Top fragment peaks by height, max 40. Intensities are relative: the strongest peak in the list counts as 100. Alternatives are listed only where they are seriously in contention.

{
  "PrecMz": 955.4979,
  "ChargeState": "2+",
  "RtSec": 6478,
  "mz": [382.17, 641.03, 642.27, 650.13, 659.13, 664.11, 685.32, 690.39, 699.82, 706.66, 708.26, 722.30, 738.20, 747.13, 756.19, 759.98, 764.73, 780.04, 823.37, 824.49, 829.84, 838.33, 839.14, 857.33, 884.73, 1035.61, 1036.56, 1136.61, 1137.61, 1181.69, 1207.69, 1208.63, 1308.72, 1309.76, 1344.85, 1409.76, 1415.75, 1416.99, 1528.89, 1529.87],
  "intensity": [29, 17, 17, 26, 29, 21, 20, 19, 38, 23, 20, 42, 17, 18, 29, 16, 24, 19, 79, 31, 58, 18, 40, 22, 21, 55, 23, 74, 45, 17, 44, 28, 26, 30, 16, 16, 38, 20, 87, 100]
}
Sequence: VAGDGTTTATVLTRAIFSE (confidence 99%)
Monoisotopic mass: 1908.9793 Da
Error: +1.0 ppm
Matched intensity: 61%
Bonds covered: 10 of 18
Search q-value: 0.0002
From protein: Heat shock protein 60, mitochondrial (hsp60, Q09864)
Position in protein: 115-133
Protein's organism: Schizosaccharomyces pombe
Neutral mass: 1908.981 Da
Residues whose order the peaks leave open: V1-T6, V11-L12, F17-E19
Explained peaks: y_3 or b_5-H2O = 382.17, b_8-H2O = 685.32, y_6 = 722.30, y_14-H2O++ = 747.13, y_7 = 823.37, y_7 13C = 824.49, b_10-H2O = 857.33, y_9 = 1035.61, y_9 13C = 1036.56, y_10 = 1136.61, y_10 13C = 1137.61, y_11 = 1207.69, y_11 13C = 1208.63, y_12 = 1308.72, b_14 = 1344.85, y_13 = 1409.76, b_15 = 1415.75, b_16 = 1528.89, b_16 13C = 1529.87

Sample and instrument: This sample is of Schizosaccharomyces pombe OY26 origin. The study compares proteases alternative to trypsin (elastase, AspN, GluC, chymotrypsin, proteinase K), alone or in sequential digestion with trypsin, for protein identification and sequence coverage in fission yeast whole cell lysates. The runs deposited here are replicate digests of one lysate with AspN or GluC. The peptides come from proteins digested with Glu-C. The instrument was LTQ Orbitrap Elite, and the fragmentation method was CID. Fragment m/z values are accurate only to about 0.5.